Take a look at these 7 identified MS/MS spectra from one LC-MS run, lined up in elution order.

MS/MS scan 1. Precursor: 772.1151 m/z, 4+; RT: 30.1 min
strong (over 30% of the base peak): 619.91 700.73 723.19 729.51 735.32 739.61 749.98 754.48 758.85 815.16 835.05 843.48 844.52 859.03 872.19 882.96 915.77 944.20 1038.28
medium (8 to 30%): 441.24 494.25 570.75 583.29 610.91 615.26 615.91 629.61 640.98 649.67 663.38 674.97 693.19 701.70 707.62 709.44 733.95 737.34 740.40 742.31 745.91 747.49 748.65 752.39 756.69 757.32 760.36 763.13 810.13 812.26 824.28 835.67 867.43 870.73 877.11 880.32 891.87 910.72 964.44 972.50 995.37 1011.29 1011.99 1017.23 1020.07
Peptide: AGPNTAAGTAAQSTGSGGGGGGGGGGGGGGERPKEASK
How sure: 0.90
Could also be: -
Precursor error: +3.5 ppm
Share of listed intensity explained: 30%
Protein's organism: Canis lupus
Residues the ladder does not order: A1-A7, G8-A10, A11-Q12, S13-G25, R32-K38
Marked peaks: 944.20 y8; 758.85 y28^3+; 843.48 y21^2+ or b22^2+; 872.19 y22^2+ or b23^2+; 815.16 y7; 835.05 y31^3+; 1038.28 y26^2+; 700.73 y16^2+ or b17^2+; 812.26 b10; 1011.29 b12; 615.26 y13^2+

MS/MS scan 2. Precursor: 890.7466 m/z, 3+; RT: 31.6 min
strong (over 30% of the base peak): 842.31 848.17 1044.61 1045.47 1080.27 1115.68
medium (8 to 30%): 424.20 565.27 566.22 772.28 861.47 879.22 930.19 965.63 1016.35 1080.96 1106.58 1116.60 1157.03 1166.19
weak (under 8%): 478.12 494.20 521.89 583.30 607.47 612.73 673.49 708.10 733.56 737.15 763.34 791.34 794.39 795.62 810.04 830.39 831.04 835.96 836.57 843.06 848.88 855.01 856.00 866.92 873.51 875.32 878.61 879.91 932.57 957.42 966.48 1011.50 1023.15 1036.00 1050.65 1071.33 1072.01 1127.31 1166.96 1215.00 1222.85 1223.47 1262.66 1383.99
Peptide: AGPNTAAGTAAQSTGSGGGGGGGGGGGGGGERPK
How sure: 0.90
Could also be: -
Precursor error: +1.6 ppm
Share of listed intensity explained: 65%
Protein's organism: Canis lupus
Residues the ladder does not order: A1-G2, P3-N4, A11-Q12, S13-G15, S16-K34
Marked peaks: 1044.61 y27^2+; 1115.68 y29^2+; 1080.27 y28^2+; 848.17 y32^3+; 842.31 y32-18^3+ or b33^3+; 1166.19 y30^2+; 930.19 y24^2+; 965.63 y25^2+; 1016.35 y26^2+; 1157.03 y30-18^2+; 566.22 b7-17; 424.20 b5-17 or y17^3+; 1106.58 y29-18^2+; 565.27 b7-18; 494.20 b6-18; 583.30 b7; 794.39 b10-18; 708.10 y19^2+; 830.39 y22^2+; 1011.50 b12

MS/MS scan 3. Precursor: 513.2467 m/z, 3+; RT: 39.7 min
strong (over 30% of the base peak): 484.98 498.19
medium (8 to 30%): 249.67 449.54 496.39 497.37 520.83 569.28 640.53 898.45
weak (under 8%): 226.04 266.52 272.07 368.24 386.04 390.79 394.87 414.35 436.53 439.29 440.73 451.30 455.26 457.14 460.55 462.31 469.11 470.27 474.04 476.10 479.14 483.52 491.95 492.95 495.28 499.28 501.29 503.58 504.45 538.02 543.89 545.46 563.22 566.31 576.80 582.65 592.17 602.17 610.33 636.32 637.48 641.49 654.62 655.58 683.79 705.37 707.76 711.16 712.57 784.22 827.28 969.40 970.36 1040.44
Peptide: GAGAESEPQAAAPEPR
How sure: 0.99
Could also be: -
Precursor error: +0.9 ppm
Share of listed intensity explained: 55%
Protein's organism: Canis lupus
Residues the ladder does not order: G1-A2, G3-E5, S6-E7, P8-Q9, P13-E14, P15-R16
Marked peaks: 498.19 y4; 484.98 b11^2+; 449.54 b10^2+; 569.28 y5; 249.67 y4^2+; 520.83 b12^2+; 898.45 b10; 386.04 b5; 827.28 b9; 969.40 b11; 499.28 y4 isotope; 602.17 b7; 576.80 y11^2+; 1040.44 b12; 272.07 y2; 970.36 b11 isotope; 705.37 y14^2+

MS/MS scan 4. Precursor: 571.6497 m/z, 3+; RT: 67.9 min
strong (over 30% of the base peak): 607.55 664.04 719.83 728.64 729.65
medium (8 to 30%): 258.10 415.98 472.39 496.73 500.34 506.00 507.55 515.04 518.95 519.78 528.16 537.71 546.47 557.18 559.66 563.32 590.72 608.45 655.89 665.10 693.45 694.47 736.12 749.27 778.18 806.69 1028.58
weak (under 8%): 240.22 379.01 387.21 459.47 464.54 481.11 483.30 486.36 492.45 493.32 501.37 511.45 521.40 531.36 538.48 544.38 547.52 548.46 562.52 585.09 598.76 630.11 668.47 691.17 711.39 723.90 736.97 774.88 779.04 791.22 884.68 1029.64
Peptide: TGVELGKPTHFTINAK
How sure: 0.99
Could also be: -
Precursor error: +0.9 ppm
Share of listed intensity explained: 47%
Residues the ladder does not order: G6-K7, P8-T9, T12-K16
Marked peaks: 728.64 y13^2+; 664.04 y12^2+; 607.55 y11^2+; 693.45 y6; 515.04 y9^2+; 546.47 y5; 806.69 y15^2+; 415.98 y7^2+; 1028.58 y9; 778.18 y14^2+; 500.34 b5; 506.00 y9-18^2+; 258.10 b3; 694.47 y6 isotope; 1029.64 y9 isotope; 668.47 b7-17; 547.52 y5 isotope; 240.22 b3-18; 387.21 b4

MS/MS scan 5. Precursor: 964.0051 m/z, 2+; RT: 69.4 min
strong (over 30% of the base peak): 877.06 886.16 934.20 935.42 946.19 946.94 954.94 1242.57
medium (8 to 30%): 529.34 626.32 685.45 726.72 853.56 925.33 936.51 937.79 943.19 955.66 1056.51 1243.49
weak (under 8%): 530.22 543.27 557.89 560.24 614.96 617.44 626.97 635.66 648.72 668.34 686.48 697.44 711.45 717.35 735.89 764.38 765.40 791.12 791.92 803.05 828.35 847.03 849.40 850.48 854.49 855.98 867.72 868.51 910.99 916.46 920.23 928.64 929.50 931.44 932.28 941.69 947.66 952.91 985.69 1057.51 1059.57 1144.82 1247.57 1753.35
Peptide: AQEEAERLEADRVAALR
How sure: 0.90
Could also be: -
Precursor error: +1.9 ppm
Share of listed intensity explained: 31%
Protein's organism: Canis lupus
Residues the ladder does not order: Q2-E9, A10-D11, V13-L16
Marked peaks: 877.06 b16^2+; 954.94 prec-18^2+; 1242.57 b11; 685.45 y6; 1243.49 b11 isotope; 626.32 y11-18^2+; 1056.51 b9; 853.56 y8-18; 529.34 y5; 686.48 y6 isotope; 928.64 y16^2+; 1057.51 b9 isotope; 668.34 y6-17; 530.22 y5 isotope

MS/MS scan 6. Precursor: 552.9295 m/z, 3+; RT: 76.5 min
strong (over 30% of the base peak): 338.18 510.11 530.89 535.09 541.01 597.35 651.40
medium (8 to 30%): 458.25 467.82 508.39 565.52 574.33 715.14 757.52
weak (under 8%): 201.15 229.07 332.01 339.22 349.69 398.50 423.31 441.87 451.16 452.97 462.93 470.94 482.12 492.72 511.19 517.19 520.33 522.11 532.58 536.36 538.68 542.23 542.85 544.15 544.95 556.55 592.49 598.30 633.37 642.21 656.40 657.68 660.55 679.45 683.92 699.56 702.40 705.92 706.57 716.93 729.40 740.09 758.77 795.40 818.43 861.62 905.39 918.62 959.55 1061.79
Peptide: DLAKDITSDTSGDYR
How sure: 0.99
Could also be: -
Precursor error: +1.7 ppm
Share of listed intensity explained: 47%
Residues the ladder does not order: D1-L2, K4-I6, S8-D9, G12-D13, Y14-R15
Marked peaks: 651.40 b13-18^2+; 597.35 y5; 510.11 y4; 338.18 y2; 530.89 b10^2+; 574.33 b11^2+; 565.52 b11-18^2+; 715.14 y13^2+; 757.52 b7; 511.19 y4 isotope; 959.55 b9; 201.15 a2; 679.45 y12^2+; 229.07 b2; 656.40 b6; 598.30 y5 isotope

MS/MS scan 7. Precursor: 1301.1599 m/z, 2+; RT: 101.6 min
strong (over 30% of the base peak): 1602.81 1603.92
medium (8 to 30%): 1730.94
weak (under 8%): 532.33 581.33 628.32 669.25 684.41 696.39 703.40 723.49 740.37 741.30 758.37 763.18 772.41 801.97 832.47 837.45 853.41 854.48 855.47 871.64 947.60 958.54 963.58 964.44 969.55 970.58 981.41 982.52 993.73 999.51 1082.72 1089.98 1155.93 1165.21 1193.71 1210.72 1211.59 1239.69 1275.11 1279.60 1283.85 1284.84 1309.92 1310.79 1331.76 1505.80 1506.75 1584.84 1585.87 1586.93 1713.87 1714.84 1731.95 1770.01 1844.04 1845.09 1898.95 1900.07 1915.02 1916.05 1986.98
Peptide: GTDNEVAALQPPVVQLHEGNPYPR
How sure: 0.99
Could also be: -
Precursor error: +2.7 ppm
Share of listed intensity explained: 82%
Residues the ladder does not order: G1-V6, P12-V14, G19-N20, P21-R24
Marked peaks: 1602.81 y14; 1603.92 y14 isotope; 1730.94 y15; 1713.87 y15-17; 1731.95 y15 isotope; 854.48 b9-17; 853.41 b9-18; 1844.04 y16; 999.51 b10; 982.52 b10-17; 1505.80 y13; 969.55 y8; 1845.09 y16 isotope; 993.73 y18^2+; 532.33 y4; 1898.95 b18; 1082.72 y9; 1714.84 y15-17 isotope; 1770.01 b17; 1506.75 y13 isotope; 1915.02 y17; 740.37 b8-18; 1584.84 y14-18; 703.40 y6; 801.97 y14^2+; 1210.72 y10; 758.37 b8; 669.25 b7-18; 871.64 b9; 981.41 b10-18; 1211.59 y10 isotope; 855.47 b9-17 isotope; 832.47 y7; 1916.05 y17 isotope; 1900.07 b18 isotope; 970.58 y8 isotope; 628.32 y5-18

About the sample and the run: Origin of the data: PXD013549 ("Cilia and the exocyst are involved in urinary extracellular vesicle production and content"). Sampled organism(s): Canis lupus familiaris. Conditions of this sample: strain: MDCK; material: extracellular vesicles from conditioned medium; medium: MEM with 5% exosome-depleted FBS; extract: ultracentrifugation pellet, tryptic digest. Cleavage enzyme: trypsin. Recorded on LTQ Orbitrap Elite. Fragment masses are of low resolution, good to about 0.5 m/z.